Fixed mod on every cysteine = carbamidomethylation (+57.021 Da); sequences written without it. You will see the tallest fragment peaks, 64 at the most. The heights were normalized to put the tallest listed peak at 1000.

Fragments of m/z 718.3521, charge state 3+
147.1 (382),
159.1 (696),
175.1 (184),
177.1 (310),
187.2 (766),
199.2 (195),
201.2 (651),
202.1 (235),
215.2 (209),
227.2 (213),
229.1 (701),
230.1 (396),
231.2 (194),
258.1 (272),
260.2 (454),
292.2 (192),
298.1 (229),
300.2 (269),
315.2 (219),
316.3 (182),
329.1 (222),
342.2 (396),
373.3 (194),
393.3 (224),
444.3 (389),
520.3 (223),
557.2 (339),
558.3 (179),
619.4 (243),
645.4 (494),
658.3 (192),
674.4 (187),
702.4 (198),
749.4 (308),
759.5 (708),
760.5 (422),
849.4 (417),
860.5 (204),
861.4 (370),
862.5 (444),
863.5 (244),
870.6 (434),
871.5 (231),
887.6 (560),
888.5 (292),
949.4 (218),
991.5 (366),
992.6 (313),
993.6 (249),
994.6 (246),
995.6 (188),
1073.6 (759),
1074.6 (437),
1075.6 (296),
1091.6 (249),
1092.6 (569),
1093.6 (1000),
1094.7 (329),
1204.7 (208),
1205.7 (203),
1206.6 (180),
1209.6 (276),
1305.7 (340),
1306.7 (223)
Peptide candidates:
1. GAEADIYQTMWQNSNAILK: very high
Calculated monoisotopic mass: 2152.0259 Da
Precursor mass error: +4.0 ppm
Share of listed intensity explained: 39%
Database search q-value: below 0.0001
Taxon: Nitrosopumilus maritimus
Order not shown by the fragments: G1-E3, D5-I6, Y7-Q8, S14-A16
Fragment ions:
147.1,y1
159.1,W immonium
187.2,y3^2+
258.1,b3
260.2,y2
329.1,b4
373.3,y3
444.3,y4 or b5
557.2,b6
645.4,y6
702.4,b7-H2O
759.5,y7
760.5,y7 isotope
887.6,y8
888.5,y8 isotope
949.4,b9
1073.6,y9
1074.6,y9 isotope
1204.7,y10
1305.7,y11
1306.7,y11 isotope

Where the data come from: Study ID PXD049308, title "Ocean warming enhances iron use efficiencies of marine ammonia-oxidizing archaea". Sample: Nitrosopumilus maritimus SCM1. The study asks how growth temperature and iron availability interact to shape iron requirements and iron use efficiency in the marine ammonia-oxidizing archaeon Nitrosopumilus maritimus SCM1. Cultures were grown at 23, 27 and 32 °C under low-iron (250 nM) and high-iron (1.25 µM) conditions, and whole-cell proteomes were compared. Experimental condition: strain: SCM1; material: whole cells; medium: trace metal clean medium with 1 mM ammonia. Enzyme: trypsin. Spectra from Orbitrap Fusion. Fragment tolerance: 0.5 m/z.